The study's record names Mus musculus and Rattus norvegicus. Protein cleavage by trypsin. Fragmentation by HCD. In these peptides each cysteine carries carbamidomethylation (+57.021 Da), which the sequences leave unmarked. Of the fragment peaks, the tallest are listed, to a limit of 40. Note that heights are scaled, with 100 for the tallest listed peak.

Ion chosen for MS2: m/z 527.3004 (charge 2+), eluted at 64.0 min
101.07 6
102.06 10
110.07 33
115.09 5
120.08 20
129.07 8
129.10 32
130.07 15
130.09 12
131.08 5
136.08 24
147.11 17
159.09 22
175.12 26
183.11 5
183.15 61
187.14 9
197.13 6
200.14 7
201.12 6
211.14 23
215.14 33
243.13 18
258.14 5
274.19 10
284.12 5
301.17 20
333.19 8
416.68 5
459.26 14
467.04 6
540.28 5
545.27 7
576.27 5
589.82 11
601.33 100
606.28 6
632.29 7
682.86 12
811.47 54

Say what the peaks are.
{"y1 +R": 175.12, "y2 +V": 274.19, "y5 +PTE": 601.33, "y5^2": 301.17, "y7 +PI": 811.47, "b2 +LE": 243.13, "a2": 215.14, "imm. E": 102.06}

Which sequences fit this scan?
LEPIPTEVR
Match probability: 99%
Alternative assignments: nothing close

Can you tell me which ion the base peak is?
m/z 601.33 is identified as y5, representing the last 5 residues (PTEVR), charge 1+.

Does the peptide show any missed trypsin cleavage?
No missed sites.